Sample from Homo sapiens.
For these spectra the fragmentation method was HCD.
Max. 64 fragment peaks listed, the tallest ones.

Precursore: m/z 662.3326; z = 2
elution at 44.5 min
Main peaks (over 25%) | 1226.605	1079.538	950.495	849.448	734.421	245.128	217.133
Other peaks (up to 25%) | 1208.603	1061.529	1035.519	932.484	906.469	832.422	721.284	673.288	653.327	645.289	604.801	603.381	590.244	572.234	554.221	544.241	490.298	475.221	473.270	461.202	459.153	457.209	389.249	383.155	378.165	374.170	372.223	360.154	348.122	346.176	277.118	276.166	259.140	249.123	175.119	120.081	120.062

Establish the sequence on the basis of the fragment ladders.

For precursor m/z 662.3326 and charge 2+: neutral mass 1322.651 Da.

In the y series, reading runs from the C-terminus and begins at water plus a proton (19.018):
y1 175.119: +156.101 = R
y2 276.166: +101.047 = T
y3 389.249: +113.083 = L/I
y4 490.298: +101.049 = T
y5 603.381: +113.083 = L/I
y6 734.421: +131.040 = M
y7 849.448: +115.027 = D
y8 950.495: +101.047 = T
y9 1079.538: +129.043 = E
y10 1226.605: +147.067 = F
Beyond the last y ion, up to the whole peptide (MH+): 97.05 = P

b fragments, read from the N-terminus, starting with one proton (1.007):
b2 245.128: +244.121 = a gap that could be F + P, or L/I + M
b3 374.170: +129.042 = E
b4 475.221: +101.051 = T
b5 590.244: +115.023 = D
b6 721.284: +131.040 = M

The sequence assigned to this spectrum is PFETDMLTLTR, and its computed mass is 1322.654 Da. The masses do not tell L from I, so that choice is not read from the ladders.

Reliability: 0.99
Interpreted peaks: [(175.119, "y1"), (276.166, "y2"), (389.249, "y3"), (490.298, "y4"), (603.381, "y5"), (734.421, "y6"), (849.448, "y7"), (950.495, "y8"), (1079.538, "y9"), (1226.605, "y10"), (245.128, "b2"), (374.170, "b3"), (475.221, "b4"), (590.244, "b5"), (721.284, "b6"), (259.140, "y2-NH3"), (372.223, "y3-NH3"), (473.270, "y4-NH3"), (832.422, "y7-NH3"), (932.484, "y8-H2O"), (1061.529, "y9-H2O"), (1208.603, "y10-H2O"), (604.801, "y10-H2O++"), (457.209, "b4-H2O"), (572.234, "b5-H2O"), (217.133, "a2"), (346.176, "a3"), (653.327, "parent-H2O++"), (249.123, "FE-CO internal"), (277.118, "FE internal"), (348.122, "TDM internal"), (360.154, "FET-H2O internal"), (378.165, "FET internal"), (461.202, "TDML internal"), (120.081, "F immonium")]